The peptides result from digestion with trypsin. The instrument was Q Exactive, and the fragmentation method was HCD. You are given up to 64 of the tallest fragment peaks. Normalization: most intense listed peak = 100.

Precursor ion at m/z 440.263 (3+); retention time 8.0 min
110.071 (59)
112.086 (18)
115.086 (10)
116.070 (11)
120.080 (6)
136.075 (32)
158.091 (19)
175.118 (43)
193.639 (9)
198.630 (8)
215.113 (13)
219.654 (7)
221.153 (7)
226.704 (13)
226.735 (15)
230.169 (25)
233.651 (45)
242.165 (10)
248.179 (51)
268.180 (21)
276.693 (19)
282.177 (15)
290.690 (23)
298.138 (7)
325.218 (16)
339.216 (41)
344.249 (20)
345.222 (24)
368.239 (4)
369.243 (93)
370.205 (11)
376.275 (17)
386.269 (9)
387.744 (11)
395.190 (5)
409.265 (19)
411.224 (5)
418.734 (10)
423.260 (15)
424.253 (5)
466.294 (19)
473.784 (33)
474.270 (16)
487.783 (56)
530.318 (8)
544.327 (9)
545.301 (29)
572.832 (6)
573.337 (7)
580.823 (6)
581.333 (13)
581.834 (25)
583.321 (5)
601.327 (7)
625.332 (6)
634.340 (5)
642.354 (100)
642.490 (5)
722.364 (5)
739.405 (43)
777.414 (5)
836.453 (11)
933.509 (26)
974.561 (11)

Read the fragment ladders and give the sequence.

The precursor is at m/z 440.263, its charge is 3+, and its neutral mass is 1317.767 Da.

Stepping through the y ions from the C-terminus, beginning from water plus a proton (19.018):
y1 175.118: +156.100 = R
y3 345.222: +170.104 = possibly A + V, or G + L/I
y4 474.270: +129.048 = E
y5 545.301: +71.031 = A
y6 642.354: +97.053 = P
y7 739.405: +97.051 = P
y8 836.453: +97.048 = P
y9 933.509: +97.056 = P
Subtract the last y ion from the whole peptide (MH+): 385.27 = R with the terminal +229.16

b ions, from the N-terminus, starting at a proton (1.007):
b1 386.269: +385.262 = R with the terminal +229.16
b ion 974.561: +588.292 = residues not identified by this step
From the last b ion to the whole peptide (MH+ - H2O): 326.20 = residues not identified by this step

Result: (+229.16)-RPPPPAE(170.104 Da)R, incomplete where a mass is shown.

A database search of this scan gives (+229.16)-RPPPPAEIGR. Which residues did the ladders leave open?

- IG: calculated 170.106, observed 170.104
Whole peptide: calculated 1317.772 Da, measured 1317.767.

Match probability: 99%
Matched peaks: 642.354 y6, 487.783 b7^2+, 233.651 b2-NH3^2+, 739.405 y7, 175.118 y1, 339.216 b4^2+, 545.301 y5, 933.509 y9, 230.169 tag ion, 345.222 y3, 290.690 b3^2+, 466.294 b2-NH3, 158.091 y1-NH3, 112.086 immonium R-NH3, 474.270 y4, 423.260 b6^2+, 282.177 b3-NH3^2+, 215.113 y2-NH3, 836.453 y8, 370.205 y7^2+, 387.744 b5^2+, 974.561 b7, 418.734 y8^2+, 242.165 b2^2+, 193.639 b1^2+, 544.327 b8^2+, 386.269 b1, 298.138 int(PAE), 573.337 b9^2+ isotope, 625.332 y6-NH3, 572.832 b9^2+, 411.224 int(PAEI), 395.190 int(PPAE)